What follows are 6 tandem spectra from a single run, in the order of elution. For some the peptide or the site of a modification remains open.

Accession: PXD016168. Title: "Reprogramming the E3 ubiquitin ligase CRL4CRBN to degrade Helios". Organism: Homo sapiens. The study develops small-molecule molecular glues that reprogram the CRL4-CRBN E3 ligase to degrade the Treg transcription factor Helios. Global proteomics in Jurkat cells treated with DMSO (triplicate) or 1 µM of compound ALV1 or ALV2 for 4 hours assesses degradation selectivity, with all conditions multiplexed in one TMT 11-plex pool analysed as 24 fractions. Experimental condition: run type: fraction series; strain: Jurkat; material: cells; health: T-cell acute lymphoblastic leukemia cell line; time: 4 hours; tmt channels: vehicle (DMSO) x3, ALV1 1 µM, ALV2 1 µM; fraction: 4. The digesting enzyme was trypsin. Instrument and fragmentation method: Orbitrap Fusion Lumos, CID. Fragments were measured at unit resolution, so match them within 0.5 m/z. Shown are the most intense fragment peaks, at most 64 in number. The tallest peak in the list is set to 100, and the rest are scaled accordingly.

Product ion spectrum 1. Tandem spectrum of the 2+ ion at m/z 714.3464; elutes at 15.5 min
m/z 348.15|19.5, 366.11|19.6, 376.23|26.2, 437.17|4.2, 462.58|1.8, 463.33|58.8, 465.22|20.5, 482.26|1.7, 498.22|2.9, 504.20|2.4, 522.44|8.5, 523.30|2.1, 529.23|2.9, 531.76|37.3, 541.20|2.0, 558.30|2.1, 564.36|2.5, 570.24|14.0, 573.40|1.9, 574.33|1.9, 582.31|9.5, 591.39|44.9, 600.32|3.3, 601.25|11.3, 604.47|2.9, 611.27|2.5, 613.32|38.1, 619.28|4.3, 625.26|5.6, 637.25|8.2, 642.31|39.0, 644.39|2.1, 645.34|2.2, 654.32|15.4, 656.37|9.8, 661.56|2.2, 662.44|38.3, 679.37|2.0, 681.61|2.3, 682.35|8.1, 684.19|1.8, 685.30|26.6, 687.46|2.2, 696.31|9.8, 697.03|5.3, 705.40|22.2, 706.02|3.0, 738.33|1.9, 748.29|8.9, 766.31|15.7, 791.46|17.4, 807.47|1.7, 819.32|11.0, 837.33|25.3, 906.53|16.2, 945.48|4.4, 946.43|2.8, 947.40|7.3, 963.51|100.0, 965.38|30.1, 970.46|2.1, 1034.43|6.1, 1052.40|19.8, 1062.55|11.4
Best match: no peptide assigned
Neutral mass: 1426.678 Da

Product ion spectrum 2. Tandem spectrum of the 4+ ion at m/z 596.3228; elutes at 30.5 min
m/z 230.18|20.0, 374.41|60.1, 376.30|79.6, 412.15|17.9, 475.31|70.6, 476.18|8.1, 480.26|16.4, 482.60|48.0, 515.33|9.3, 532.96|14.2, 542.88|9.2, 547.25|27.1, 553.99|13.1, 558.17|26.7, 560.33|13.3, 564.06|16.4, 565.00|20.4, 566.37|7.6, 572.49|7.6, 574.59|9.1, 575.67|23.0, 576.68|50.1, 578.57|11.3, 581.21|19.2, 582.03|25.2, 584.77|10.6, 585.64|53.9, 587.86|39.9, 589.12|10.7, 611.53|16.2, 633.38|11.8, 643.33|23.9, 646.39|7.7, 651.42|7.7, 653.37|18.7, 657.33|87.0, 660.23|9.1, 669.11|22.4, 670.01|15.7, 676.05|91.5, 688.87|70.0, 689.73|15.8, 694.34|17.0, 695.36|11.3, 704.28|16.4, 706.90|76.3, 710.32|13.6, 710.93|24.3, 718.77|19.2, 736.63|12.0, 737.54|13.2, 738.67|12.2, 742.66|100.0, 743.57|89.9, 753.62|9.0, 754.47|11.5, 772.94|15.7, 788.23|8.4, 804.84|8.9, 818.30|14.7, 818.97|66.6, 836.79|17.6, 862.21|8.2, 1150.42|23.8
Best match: (tmt)-SYLTPVRDEESESQRK(tmt)
Probability correct: 95%
Cleavages seen: 8 of 15
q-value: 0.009
Protein: Protein phosphatase 1 regulatory subunit 12A (PPP1R12A, O14974)
Protein positions: 668-683
Neutral mass: 2381.262 Da
Peak identities: y1 at 376.30; y4++ at 374.41; y6++ at 482.60; y8++ at 611.53; y9++ at 669.11; b2 at 480.26; b4 at 694.34; b8++ at 581.21; b10++ at 710.32; b12++ at 818.30; b13++ at 862.21; y3-NH3 at 643.33; b8-H2O++ at 572.49

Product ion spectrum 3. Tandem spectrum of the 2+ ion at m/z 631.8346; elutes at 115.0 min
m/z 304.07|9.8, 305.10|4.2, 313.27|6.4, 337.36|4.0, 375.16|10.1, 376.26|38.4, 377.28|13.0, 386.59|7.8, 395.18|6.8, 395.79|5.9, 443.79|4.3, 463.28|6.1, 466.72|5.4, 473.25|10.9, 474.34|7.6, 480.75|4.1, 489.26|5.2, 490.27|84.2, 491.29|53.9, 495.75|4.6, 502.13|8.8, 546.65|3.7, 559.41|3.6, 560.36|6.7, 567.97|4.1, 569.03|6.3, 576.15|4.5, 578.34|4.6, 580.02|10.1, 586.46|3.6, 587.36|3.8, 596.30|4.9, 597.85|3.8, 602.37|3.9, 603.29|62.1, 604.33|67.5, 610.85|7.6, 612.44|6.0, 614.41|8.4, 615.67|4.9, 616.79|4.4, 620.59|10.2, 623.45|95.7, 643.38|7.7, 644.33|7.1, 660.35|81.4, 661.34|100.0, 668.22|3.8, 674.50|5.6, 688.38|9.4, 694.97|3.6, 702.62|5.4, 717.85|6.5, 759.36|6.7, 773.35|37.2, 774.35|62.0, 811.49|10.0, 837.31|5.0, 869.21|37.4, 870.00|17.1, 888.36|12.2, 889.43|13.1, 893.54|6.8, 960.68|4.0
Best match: (ac)-M(ox)ANNDAVLK(tmt)
Probability correct: 25%
Neutral mass: 1261.655 Da
Peak identities: y1 at 376.26; y6 at 888.36; y7++ at 502.13; b3 at 375.16; b5 at 604.33; y5 or b7 at 774.35; y1 M+1 at 377.28

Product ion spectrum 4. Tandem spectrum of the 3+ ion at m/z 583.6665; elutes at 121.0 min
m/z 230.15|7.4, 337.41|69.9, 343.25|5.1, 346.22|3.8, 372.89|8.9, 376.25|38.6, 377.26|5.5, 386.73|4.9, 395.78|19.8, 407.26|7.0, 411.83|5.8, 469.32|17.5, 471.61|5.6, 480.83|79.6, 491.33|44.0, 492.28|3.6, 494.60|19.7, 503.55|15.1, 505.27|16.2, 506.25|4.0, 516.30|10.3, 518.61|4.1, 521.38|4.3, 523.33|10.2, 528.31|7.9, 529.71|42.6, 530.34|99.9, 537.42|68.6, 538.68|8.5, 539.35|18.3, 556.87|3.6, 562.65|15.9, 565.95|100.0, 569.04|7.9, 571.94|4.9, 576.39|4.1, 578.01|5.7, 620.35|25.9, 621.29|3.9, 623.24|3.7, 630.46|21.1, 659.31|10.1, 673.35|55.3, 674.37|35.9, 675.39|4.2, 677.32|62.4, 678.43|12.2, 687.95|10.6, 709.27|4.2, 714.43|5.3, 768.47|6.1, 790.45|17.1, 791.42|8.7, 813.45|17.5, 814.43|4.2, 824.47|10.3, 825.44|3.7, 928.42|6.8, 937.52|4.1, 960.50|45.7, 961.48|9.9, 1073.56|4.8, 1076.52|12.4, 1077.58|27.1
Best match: no reliable match
Neutral mass: 1747.978 Da

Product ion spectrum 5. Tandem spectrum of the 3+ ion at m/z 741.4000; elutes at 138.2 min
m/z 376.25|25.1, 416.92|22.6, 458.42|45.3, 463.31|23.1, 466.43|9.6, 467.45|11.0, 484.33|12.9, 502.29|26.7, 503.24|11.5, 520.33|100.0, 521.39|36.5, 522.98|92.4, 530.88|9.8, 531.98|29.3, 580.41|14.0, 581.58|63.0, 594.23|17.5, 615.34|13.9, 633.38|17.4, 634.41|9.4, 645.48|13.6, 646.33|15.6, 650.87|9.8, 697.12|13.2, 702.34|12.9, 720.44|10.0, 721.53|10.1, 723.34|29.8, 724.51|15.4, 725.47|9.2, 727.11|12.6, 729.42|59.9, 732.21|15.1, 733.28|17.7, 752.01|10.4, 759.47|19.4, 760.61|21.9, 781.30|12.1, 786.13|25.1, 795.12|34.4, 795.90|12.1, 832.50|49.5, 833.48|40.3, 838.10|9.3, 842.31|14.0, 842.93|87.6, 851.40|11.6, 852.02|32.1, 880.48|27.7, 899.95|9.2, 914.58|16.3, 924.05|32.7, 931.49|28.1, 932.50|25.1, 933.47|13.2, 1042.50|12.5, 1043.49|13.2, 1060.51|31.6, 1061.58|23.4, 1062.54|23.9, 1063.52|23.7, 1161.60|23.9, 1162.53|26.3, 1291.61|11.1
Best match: (tmt)-DLTRAQM(ox)VESNLQDK(tmt)
Probability correct: 50%
Neutral mass: 2221.178 Da
Peak identities: y1 at 376.25; y6 at 933.47; y6++ at 467.45; y7 at 1062.54; y7++ at 531.98; y8 at 1161.60; y8++ at 581.58; y12++ at 832.50; b6 at 914.58; b9++ at 645.48; b14++ at 924.05; y9-NH3 at 1291.61; b7-H2O at 1043.49

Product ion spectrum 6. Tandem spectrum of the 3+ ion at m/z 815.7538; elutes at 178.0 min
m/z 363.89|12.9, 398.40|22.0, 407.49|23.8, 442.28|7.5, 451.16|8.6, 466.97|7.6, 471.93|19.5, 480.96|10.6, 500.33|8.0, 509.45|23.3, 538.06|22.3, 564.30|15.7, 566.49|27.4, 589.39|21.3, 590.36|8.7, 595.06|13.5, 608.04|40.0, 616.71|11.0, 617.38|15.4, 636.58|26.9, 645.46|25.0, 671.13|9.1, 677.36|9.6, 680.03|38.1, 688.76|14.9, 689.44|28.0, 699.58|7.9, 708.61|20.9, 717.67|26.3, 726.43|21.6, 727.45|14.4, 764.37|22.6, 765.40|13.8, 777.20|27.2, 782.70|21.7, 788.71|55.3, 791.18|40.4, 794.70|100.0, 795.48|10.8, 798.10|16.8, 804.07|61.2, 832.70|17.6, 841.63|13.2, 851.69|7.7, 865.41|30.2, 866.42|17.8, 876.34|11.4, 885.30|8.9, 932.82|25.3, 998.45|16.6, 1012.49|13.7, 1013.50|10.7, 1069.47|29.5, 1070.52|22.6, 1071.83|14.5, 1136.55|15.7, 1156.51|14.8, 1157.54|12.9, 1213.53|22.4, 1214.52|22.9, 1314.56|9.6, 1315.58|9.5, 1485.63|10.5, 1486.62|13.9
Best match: not identified
Neutral mass: 2444.240 Da